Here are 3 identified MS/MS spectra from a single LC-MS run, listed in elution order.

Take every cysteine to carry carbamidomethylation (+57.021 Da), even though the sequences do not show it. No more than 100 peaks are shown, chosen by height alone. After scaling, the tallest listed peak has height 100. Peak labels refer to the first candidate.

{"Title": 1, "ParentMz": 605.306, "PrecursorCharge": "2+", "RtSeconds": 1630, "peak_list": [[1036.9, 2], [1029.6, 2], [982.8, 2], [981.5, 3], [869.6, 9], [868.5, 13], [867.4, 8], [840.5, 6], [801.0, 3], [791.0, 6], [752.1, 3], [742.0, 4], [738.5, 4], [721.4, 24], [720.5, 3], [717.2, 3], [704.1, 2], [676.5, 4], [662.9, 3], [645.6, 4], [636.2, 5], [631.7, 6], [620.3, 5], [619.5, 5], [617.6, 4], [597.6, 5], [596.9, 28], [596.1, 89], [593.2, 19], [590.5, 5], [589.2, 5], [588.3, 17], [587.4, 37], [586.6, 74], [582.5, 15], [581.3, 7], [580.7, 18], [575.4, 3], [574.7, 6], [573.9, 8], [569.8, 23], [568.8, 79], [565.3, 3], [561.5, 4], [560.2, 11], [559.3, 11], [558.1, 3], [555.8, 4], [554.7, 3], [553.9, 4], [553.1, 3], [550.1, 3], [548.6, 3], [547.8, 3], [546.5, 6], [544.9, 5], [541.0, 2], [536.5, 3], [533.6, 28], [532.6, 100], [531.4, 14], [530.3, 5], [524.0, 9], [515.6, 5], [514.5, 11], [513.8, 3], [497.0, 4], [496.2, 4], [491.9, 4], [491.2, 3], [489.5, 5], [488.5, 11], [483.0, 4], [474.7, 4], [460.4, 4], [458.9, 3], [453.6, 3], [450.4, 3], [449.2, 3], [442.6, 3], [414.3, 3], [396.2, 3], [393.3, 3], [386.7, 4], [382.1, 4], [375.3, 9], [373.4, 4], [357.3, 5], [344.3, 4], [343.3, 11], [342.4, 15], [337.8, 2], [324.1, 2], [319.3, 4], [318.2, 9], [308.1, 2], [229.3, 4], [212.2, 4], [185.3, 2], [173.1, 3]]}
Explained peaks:
318.2,y2
375.3,y3
721.4,y7
868.5,y8
229.3,b2
342.4,b3
590.5,b5
1029.6,b10
357.3,y3-H2O
212.2,b2-NH3
596.1,parent-H2O 2+
869.6,y8 13C
Best hit: NNLFTSSAGHR(+6), probability 99%
Modifications: a heavy SILAC label on R11
Formula: C44[13C]6H78N18O17
Matched intensity: 19%
Organism: Mus musculus

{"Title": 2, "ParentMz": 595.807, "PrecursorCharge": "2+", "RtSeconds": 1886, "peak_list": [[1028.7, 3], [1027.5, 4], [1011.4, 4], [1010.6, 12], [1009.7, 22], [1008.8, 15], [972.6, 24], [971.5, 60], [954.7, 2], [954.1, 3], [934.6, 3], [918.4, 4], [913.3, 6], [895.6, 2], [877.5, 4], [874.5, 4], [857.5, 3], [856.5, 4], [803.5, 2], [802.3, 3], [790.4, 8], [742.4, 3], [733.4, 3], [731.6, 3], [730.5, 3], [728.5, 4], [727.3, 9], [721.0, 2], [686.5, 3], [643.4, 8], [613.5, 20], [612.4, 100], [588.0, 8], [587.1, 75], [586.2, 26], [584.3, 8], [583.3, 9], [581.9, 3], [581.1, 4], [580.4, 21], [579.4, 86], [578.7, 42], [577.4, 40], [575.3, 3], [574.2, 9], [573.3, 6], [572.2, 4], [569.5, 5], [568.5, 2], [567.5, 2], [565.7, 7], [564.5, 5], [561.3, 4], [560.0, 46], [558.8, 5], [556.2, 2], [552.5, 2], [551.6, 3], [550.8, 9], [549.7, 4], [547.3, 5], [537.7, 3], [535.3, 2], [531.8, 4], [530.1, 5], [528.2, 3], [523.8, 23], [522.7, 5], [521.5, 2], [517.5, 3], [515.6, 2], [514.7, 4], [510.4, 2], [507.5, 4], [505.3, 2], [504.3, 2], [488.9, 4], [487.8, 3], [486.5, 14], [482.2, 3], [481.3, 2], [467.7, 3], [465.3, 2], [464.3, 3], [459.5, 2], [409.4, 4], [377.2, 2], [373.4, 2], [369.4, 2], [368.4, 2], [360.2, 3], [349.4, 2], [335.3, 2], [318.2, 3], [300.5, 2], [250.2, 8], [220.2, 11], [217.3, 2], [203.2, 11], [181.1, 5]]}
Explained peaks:
181.1,y1
335.3,y3
612.4,y5
727.3,y6
874.5,y7
971.5,y8
486.5,y8 2+
220.2,b2
464.3,b4
579.4,b5
742.4,b6
318.2,y3-NH3
203.2,b2-NH3
561.3,b5-H2O
587.1,parent-H2O 2+
580.4,b5 13C
613.5,y5 13C
972.6,y8 13C
Best hit: GR(+6)PFDYNGPR(+6), probability 99%
Modifications: a heavy SILAC label on R2 and a heavy SILAC label on R10
Formula: C40[13C]12H75N17O15
Matched intensity: 48%
Organism: Mus musculus

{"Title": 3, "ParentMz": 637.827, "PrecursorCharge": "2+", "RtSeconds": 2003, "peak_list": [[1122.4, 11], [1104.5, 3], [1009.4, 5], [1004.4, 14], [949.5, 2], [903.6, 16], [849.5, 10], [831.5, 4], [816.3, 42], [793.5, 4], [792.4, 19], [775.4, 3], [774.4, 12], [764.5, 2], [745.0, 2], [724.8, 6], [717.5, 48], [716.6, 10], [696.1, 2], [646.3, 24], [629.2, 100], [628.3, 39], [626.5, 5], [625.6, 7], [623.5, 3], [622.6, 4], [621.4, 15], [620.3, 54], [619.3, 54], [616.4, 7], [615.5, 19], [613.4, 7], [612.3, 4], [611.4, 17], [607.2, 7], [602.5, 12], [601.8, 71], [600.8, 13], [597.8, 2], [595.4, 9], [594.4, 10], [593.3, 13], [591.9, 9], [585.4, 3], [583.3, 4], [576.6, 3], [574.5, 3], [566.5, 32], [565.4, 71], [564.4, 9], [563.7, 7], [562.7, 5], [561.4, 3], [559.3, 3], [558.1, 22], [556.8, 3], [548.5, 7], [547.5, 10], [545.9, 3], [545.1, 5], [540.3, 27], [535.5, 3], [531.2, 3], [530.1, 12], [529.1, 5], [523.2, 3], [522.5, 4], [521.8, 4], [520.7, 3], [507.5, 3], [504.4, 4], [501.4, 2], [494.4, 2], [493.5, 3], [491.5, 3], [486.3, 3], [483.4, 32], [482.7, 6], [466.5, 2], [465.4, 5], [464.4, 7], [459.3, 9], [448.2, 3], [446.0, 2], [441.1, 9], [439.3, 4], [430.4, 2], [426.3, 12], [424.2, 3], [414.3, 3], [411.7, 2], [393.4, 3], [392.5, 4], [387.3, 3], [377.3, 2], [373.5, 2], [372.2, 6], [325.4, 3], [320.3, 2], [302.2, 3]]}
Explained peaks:
426.3,y3
483.4,y4
646.3,y5
717.5,y6
816.3,y7
903.6,y8
1004.4,y9
372.2,b4
459.3,b5
558.1,b6
792.4,b8
849.5,b9
1009.4,b10
1122.4,b11
441.1,b5-H2O
540.3,b6-H2O
611.4,b7-H2O
774.4,b8-H2O
831.5,b9-H2O
1104.5,b11-H2O
559.3,b6 13C
793.5,b8 13C
Best hit: AAQTSVAYGCIK(+6), probability 99%
Modifications: a heavy SILAC label on K12
Formula: C48[13C]6H89N15O18S
Matched intensity: 31%
Organism: Mus musculus

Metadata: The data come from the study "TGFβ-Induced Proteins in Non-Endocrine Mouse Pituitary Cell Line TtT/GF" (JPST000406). Organism of origin: Mus musculus. The protein sample was treated with trypsin for digestion. Spectra were acquired on LTQ Orbitrap. Fragment m/z values are accurate only to about 0.5.